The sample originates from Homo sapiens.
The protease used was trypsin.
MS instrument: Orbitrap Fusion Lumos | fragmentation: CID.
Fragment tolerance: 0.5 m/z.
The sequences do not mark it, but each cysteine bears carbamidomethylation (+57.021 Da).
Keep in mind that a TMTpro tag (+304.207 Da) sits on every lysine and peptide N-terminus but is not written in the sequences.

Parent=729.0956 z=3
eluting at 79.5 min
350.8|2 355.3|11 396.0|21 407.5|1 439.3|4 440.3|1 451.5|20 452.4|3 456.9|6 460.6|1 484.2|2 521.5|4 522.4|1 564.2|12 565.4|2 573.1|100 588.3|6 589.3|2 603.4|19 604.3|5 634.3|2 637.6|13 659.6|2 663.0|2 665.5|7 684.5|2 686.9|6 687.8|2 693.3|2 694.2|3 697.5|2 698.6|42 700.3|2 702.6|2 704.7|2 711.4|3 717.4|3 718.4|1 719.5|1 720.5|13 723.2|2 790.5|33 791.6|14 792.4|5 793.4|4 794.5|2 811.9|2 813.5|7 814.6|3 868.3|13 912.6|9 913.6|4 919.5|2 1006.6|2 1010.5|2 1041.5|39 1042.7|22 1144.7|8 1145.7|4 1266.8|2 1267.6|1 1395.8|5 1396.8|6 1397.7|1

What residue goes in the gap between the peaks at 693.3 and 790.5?
The gap amounts to 97.2; the matching residue is proline (P) at residue mass 97.1.

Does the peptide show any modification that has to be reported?
No, nothing to report.

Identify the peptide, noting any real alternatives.
1. QAVPIVEPQEPEIK	0.99

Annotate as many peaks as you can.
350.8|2[?] 355.3|11[?] 396.0|21[y4^2] 407.5|1[?] 439.3|4[?] 440.3|1[?] 451.5|20[y1] 452.4|3[y1 iso1] 456.9|6[?] 460.6|1[?] 484.2|2[?] 521.5|4[b7^2] 522.4|1[?] 564.2|12[?] 565.4|2[?] 573.1|100[y7^2] 588.3|6[?] 589.3|2[?] 603.4|19[b3] 604.3|5[b3 iso1] 634.3|2[?] 637.6|13[y8^2] 659.6|2[?] 663.0|2[?] 665.5|7[?] 684.5|2[?] 686.9|6[y9^2] 687.8|2[?] 693.3|2[y3] 694.2|3[?] 697.5|2[?] 698.6|42[b10^2] 700.3|2[?] 702.6|2[?] 704.7|2[?] 711.4|3[?] 717.4|3[?] 718.4|1[?] 719.5|1[?] 720.5|13[?] 723.2|2[?] 790.5|33[y4] 791.6|14[y4 iso1] 792.4|5[?] 793.4|4[?] 794.5|2[?] 811.9|2[?] 813.5|7[b5] 814.6|3[b5 iso1] 868.3|13[b13^2 or y13-H2O^2] 912.6|9[b6] 913.6|4[b6 iso1] 919.5|2[?] 1006.6|2[?] 1010.5|2[?] 1041.5|39[b7] 1042.7|22[b7 iso1] 1144.7|8[y7] 1145.7|4[y7 iso1] 1266.8|2[?] 1267.6|1[?] 1395.8|5[b10] 1396.8|6[b10 iso1] 1397.7|1[?]

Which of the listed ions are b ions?
b3, b5, b6, b7 and b10.

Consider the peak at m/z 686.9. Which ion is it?
The peak at m/z 686.9 is assigned to y9^2, which represents the last 9 residues (VEPQEPEIK), charge 2+.

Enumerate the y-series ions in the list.
y1, y3, y4, y7, y8 and y9.

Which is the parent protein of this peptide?
Transcription factor 20 (TCF20, Q9UGU0), residues 1600 to 1613.